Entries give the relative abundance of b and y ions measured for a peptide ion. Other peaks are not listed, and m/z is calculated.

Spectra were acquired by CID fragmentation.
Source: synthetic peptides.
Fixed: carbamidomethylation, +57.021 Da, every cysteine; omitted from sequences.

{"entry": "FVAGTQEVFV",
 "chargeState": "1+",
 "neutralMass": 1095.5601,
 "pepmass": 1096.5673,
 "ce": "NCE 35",
 "ms2": [[979.488,91,"b(9)"],[850.430,22,"y(8)"],[832.420,100,"b(8)"],[779.393,4,"y(7)"],[733.352,35,"b(7)"],[722.372,2,"y(6)"],[621.324,4,"y(5)"],[604.309,10,"b(6)"],[476.250,2,"b(5)"]]}

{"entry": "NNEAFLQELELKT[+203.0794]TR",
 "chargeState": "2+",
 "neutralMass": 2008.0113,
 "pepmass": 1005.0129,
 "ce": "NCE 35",
 "ms2": [[1834.907,2,"b(14)"],[1780.933,1,"y(13)"],[1733.859,9,"b(13)"],[1651.890,18,"y(12)"],[1580.853,42,"y(11)"],[1433.785,77,"y(10)"],[1429.732,28,"b(12)"],[1320.701,88,"y(9)"],[1301.637,86,"b(11)"],[1192.642,73,"y(8)"],[1188.553,79,"b(10)"],[1063.599,77,"y(7)"],[1059.510,33,"b(9)"],[950.515,71,"y(6)"],[947.991,19,"y(14)++"],[946.427,43,"b(8)"],[890.970,17,"y(13)++"],[826.449,46,"y(12)++"],[821.473,100,"y(5)"],[817.384,25,"b(7)"],[790.930,18,"y(11)++"],[717.396,9,"y(10)++"],[715.370,4,"b(12)++"],[708.389,66,"y(4)"],[689.325,73,"b(6)"],[660.854,5,"y(9)++"],[580.294,86,"y(3)"],[576.241,38,"b(5)"],[532.303,1,"y(7)++"],[429.173,25,"b(4)"],[358.136,21,"b(3)"]]}

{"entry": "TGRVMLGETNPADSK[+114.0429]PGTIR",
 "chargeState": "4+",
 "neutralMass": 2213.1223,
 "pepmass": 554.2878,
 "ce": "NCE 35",
 "ms2": [[1059.525,4,"b(10)"],[987.522,3,"y(8)"],[945.482,3,"b(9)"],[884.936,1,"b(16)++"],[872.495,2,"y(7)"],[844.435,10,"b(8)"],[836.410,22,"b(15)++"],[835.429,7,"y(15)++"],[785.463,1,"y(6)"],[778.887,30,"y(14)++"],[750.376,12,"y(13)++"],[715.392,11,"b(7)"],[715.341,8,"b(14)++"],[705.032,3,"y(19)+++"],[685.855,44,"y(12)++"],[680.677,5,"b(19)+++"],[671.825,17,"b(13)++"],[658.370,16,"b(6)"],[642.983,2,"b(18)+++"],[635.331,35,"y(11)++"],[633.991,3,"y(17)+++"],[614.311,8,"b(12)++"],[609.300,1,"b(17)+++"],[600.968,2,"y(16)+++"],[590.293,2,"b(16)+++"],[578.793,41,"b(11)++"],[578.309,79,"y(10)++"],[545.286,72,"b(5)"],[543.325,100,"y(5)"],[529.783,29,"y(9)++"],[519.594,6,"y(14)+++"],[500.586,4,"y(13)+++"],[494.265,5,"y(8)++"],[473.245,16,"b(9)++"],[457.572,11,"y(12)+++"],[446.272,10,"y(4)"],[436.751,10,"y(7)++"],[423.890,6,"y(11)+++"],[422.721,18,"b(8)++"],[414.246,11,"b(4)"],[393.235,3,"y(6)++"],[389.251,4,"y(3)"],[385.875,9,"y(10)+++"],[358.200,4,"b(7)++"],[353.524,2,"y(9)+++"],[329.689,13,"b(6)++"],[315.178,1,"b(3)"],[291.503,3,"y(7)+++"],[288.203,3,"y(2)"],[273.147,3,"b(5)++"],[272.166,35,"y(5)++"]]}

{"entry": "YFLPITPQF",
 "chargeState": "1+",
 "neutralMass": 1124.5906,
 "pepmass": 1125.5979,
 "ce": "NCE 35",
 "ms2": [[960.519,13,"b(8)"],[832.460,2,"b(7)"],[815.466,31,"y(7)"],[735.408,64,"b(6)"],[702.382,100,"y(6)"],[634.360,2,"b(5)"],[521.276,2,"b(4)"],[492.245,17,"y(4)"],[391.198,32,"y(3)"]]}

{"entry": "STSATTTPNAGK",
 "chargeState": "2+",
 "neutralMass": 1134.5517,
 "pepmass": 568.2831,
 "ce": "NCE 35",
 "ms2": [[989.453,6,"b(11)"],[947.479,52,"y(10)"],[932.432,16,"b(10)"],[861.395,11,"b(9)"],[860.447,21,"y(9)"],[789.410,100,"y(8)"],[747.352,1,"b(8)"],[688.362,84,"y(7)"],[650.299,21,"b(7)"],[587.315,72,"y(6)"],[549.251,33,"b(6)"],[524.767,9,"y(11)++"],[486.267,87,"y(5)"],[474.243,38,"y(10)++"],[448.204,36,"b(5)"],[395.209,8,"y(8)++"],[389.214,2,"y(4)"],[347.156,12,"b(4)"],[276.119,7,"b(3)"],[275.171,8,"y(3)"],[204.134,9,"y(2)"],[189.087,16,"b(2)"]]}

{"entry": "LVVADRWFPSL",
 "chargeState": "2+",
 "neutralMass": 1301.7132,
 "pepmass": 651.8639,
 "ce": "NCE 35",
 "ms2": [[1090.568,10,"y(9)"],[991.500,6,"y(8)"],[987.541,100,"b(8)"],[920.462,4,"y(7)"],[840.473,10,"b(7)"],[805.436,1,"y(6)"],[595.322,2,"y(10)++"],[586.317,11,"b(10)++"],[545.788,7,"y(9)++"],[542.801,7,"b(9)++"],[494.274,2,"b(8)++"],[463.255,8,"y(4)"],[420.740,1,"b(7)++"],[403.221,2,"y(6)++"],[316.187,45,"y(3)"],[312.228,1,"b(3)"],[219.134,2,"y(2)"],[213.160,2,"b(2)"]]}

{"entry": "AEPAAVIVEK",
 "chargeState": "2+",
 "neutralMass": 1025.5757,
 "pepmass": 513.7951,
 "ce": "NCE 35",
 "ms2": [[826.503,18,"y(8)"],[658.413,1,"y(6)"],[413.755,100,"y(8)++"],[201.087,5,"b(2)"]]}

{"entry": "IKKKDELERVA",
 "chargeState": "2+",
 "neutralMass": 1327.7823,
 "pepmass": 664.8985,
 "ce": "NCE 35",
 "ms2": [[1087.611,45,"y(9)"],[984.572,10,"b(8)"],[959.516,61,"y(8)"],[855.530,3,"b(7)"],[831.421,62,"y(7)"],[742.446,6,"b(6)"],[716.394,32,"y(6)"],[620.375,52,"b(10)++"],[613.403,12,"b(5)"],[608.356,44,"y(10)++"],[587.351,13,"y(5)"],[570.840,23,"b(9)++"],[544.309,100,"y(9)++"],[498.376,11,"b(4)"],[480.261,9,"y(8)++"],[474.267,5,"y(4)"],[370.281,7,"b(3)"],[345.224,8,"y(3)"],[242.186,11,"b(2)"]]}

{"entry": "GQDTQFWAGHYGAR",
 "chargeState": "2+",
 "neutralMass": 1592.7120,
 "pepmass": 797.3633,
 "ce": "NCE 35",
 "ms2": [[1419.608,9,"b(13)"],[1408.639,7,"y(12)"],[1348.571,4,"b(12)"],[1293.612,5,"y(11)"],[1291.549,21,"b(11)"],[1192.565,17,"y(10)"],[1128.486,24,"b(10)"],[1064.506,77,"y(9)"],[991.427,5,"b(9)"],[934.405,13,"b(8)"],[917.438,100,"y(8)"],[863.368,11,"b(7)"],[768.853,9,"y(13)++"],[731.358,95,"y(7)"],[704.823,28,"y(12)++"],[677.289,9,"b(6)"],[660.321,95,"y(6)"],[647.310,47,"y(11)++"],[603.300,20,"y(5)"],[596.786,5,"y(10)++"],[532.757,4,"y(9)++"],[530.221,5,"b(5)"],[466.241,34,"y(4)"],[402.162,7,"b(4)"],[303.178,12,"y(3)"],[301.114,2,"b(3)"],[246.156,1,"y(2)"]]}

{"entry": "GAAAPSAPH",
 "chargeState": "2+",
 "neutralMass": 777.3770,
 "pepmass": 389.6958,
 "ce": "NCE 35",
 "ms2": [[650.326,5,"y(7)"],[579.289,7,"y(6)"],[508.251,100,"y(5)"],[411.199,2,"y(4)"],[368.193,2,"b(5)"],[325.666,9,"y(7)++"],[290.148,3,"y(6)++"],[271.140,52,"b(4)"],[254.629,8,"y(5)++"],[200.103,11,"b(3)"],[156.077,1,"y(1)"],[129.066,2,"b(2)"]]}

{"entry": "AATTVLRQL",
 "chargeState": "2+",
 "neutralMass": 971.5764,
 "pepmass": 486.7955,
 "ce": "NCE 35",
 "ms2": [[841.489,10,"b(8)"],[830.509,5,"y(7)"],[729.462,8,"y(6)"],[713.430,24,"b(7)"],[628.414,14,"y(5)"],[557.329,10,"b(6)"],[529.346,100,"y(4)"],[451.277,2,"y(8)++"],[444.245,38,"b(5)"],[421.248,21,"b(8)++"],[416.262,50,"y(3)"],[345.177,2,"b(4)"],[260.160,9,"y(2)"],[244.129,4,"b(3)"]]}

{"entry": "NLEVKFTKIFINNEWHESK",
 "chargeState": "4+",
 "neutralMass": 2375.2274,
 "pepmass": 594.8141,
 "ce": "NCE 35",
 "ms2": [[1220.704,2,"b(10)"],[1156.538,2,"y(9)"],[1075.057,3,"y(17)++"],[1073.635,4,"b(9)"],[1043.454,11,"y(8)"],[1010.536,1,"y(16)++"],[1007.531,2,"b(16)++"],[960.551,6,"b(8)"],[939.001,3,"b(15)++"],[929.411,7,"y(7)"],[896.954,25,"y(14)++"],[845.962,11,"b(14)++"],[832.456,22,"b(7)"],[823.420,9,"y(13)++"],[815.368,10,"y(6)"],[781.440,8,"b(13)++"],[772.896,16,"y(12)++"],[744.048,12,"b(18)+++"],[731.409,13,"b(6)"],[724.419,13,"b(12)++"],[717.041,9,"y(17)+++"],[715.037,45,"b(17)+++"],[708.849,63,"y(11)++"],[686.326,42,"y(5)"],[674.027,18,"y(16)+++"],[672.023,8,"b(16)+++"],[667.398,16,"b(11)++"],[652.307,100,"y(10)++"],[641.004,4,"y(15)+++"],[626.337,1,"b(15)+++"],[610.856,17,"b(10)++"],[584.340,20,"b(5)"],[578.773,39,"y(9)++"],[564.310,15,"b(14)+++"],[549.283,19,"y(13)+++"],[537.321,39,"b(9)++"],[522.231,16,"y(8)++"],[521.296,5,"b(13)+++"],[515.600,16,"y(12)+++"],[500.246,22,"y(4)"],[483.282,5,"b(12)+++"],[480.779,20,"b(8)++"],[472.902,7,"y(11)+++"],[465.209,10,"y(7)++"],[456.245,3,"b(4)"],[445.267,2,"b(11)+++"],[435.207,5,"y(10)+++"],[416.732,4,"b(7)++"],[408.188,5,"y(6)++"],[407.573,3,"b(10)+++"],[386.184,2,"y(9)+++"],[366.208,2,"b(6)++"],[363.187,6,"y(3)"],[358.550,5,"b(9)+++"],[357.177,4,"b(3)"],[348.490,2,"y(8)+++"],[343.666,10,"y(5)++"],[310.475,1,"y(7)+++"],[292.674,1,"b(5)++"],[250.627,1,"y(4)++"],[234.145,15,"y(2)"],[229.447,3,"y(5)+++"],[228.134,2,"b(2)"]]}